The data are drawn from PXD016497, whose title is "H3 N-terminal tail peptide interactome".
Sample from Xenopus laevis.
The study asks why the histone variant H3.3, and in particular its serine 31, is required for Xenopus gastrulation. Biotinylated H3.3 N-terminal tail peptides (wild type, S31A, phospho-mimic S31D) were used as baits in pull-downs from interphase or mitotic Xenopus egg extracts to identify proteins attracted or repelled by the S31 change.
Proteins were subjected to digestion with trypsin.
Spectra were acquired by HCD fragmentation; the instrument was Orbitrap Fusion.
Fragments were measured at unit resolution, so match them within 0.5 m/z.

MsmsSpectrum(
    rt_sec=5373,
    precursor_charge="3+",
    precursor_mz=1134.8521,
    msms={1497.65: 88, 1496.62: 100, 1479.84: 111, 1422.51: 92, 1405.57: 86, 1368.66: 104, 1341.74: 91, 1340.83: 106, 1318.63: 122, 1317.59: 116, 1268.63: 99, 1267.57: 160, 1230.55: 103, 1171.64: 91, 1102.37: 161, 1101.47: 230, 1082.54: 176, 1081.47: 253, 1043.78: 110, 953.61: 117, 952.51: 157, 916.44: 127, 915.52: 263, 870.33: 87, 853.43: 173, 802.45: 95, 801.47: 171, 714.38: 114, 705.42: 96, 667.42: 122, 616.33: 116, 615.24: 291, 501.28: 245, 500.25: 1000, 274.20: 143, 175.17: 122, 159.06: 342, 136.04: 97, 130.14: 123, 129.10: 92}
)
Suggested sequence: IRNPWGEVEWTGAWSDNSSEWNSVDPEVR
Reliability: high
Modifications: none
Formula: C150H212N42O50
Monoisotopic mass: 3401.5337 Da
Neutral mass: 3401.534 Da
Ions assigned: 159.06 W immonium | 175.17 y1 | 274.20 y2 | 500.25 y4 | 501.28 y4 13C | 615.24 y5 | 616.33 y5 13C | 667.42 b5 | 714.38 y6 | 801.47 y7 | 802.45 y7 13C | 853.43 b7 | 915.52 y8 | 916.44 y8 13C | 952.51 b8 | 953.61 b8 13C | 1043.78 b18^2 | 1081.47 b9 | 1082.54 b9 13C | 1101.47 y9 | 1102.37 y9 13C | 1230.55 y10 | 1267.57 b10 | 1268.63 b10 13C | 1317.59 y11 | 1368.66 b11 or y24^2 | 1496.62 b13 | 1497.65 b13 13C